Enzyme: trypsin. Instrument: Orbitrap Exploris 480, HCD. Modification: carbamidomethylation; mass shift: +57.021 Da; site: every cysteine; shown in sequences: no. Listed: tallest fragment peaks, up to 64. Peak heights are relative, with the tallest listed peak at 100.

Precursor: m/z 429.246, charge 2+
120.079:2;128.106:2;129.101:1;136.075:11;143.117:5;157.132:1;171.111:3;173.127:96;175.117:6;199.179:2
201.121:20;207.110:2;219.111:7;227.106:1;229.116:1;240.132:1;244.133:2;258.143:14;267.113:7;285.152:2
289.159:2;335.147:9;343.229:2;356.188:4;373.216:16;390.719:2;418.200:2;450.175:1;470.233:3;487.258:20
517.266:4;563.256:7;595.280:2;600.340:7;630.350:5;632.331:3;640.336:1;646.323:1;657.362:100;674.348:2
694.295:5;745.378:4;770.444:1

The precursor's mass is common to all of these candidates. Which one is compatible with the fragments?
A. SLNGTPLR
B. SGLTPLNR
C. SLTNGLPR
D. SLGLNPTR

Choice D, SLGLNPTR. In terms of matched b and y ions, the counts are 4 for A, 5 for B, 4 for C and 9 for D.

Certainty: near certain
What each peak is: 143.117 is int. LG-CO, 171.111 is int. LG, 173.127 is a2, 175.117 is y1, 201.121 is b2, 240.132 is b3-H2O, 244.133 is y4(2+), 258.143 is b3, 285.152 is int. GLN, 356.188 is y3-NH3, 373.216 is y3, 470.233 is y4-NH3, 487.258 is y4, 600.340 is y5, 640.336 is y6-NH3, 657.362 is y6, 770.444 is y7